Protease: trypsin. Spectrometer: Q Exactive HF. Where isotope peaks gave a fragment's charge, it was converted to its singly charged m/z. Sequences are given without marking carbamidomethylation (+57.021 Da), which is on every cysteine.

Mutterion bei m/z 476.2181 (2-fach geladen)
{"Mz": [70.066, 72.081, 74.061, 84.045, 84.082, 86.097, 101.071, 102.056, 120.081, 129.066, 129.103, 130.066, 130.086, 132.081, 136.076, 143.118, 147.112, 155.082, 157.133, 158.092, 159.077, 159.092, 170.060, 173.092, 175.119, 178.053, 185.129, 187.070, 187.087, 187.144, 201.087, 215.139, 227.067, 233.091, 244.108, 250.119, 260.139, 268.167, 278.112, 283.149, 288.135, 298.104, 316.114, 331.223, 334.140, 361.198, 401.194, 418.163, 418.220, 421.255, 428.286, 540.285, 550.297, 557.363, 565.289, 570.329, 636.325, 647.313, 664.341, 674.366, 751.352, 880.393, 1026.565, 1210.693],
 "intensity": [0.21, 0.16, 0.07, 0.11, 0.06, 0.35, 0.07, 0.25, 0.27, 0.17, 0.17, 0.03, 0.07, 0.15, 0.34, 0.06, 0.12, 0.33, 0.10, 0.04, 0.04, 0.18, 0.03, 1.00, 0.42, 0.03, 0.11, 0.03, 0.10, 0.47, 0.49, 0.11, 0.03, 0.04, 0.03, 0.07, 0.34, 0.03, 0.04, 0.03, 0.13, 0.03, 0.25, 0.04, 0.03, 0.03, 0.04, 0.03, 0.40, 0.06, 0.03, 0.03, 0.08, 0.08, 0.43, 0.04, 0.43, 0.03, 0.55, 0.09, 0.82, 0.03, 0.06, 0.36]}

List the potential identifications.
AEDAFGWR
Reliability: 99%

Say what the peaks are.
  175.119 y1
  361.198 y2
  418.220 y3
  565.289 y4
  283.149 y4(2+)
  636.325 y5
  751.352 y6
  880.393 y7
  201.087 b2
  316.114 b3
  158.092 y1-NH3
  401.194 y3-NH3
  298.104 b3-H2O
  173.092 a2
  159.077 int(DA-CO)
  187.070 int(DA)
  244.108 int(GW)
  334.140 int(DAF)
  84.045 immonium E-H2O
  102.056 immonium E
  120.081 immonium F
  159.092 immonium W

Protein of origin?
Branched-chain-amino-acid aminotransferase (BJF96_g6365, A0A444RRT8), residues 366 to 373.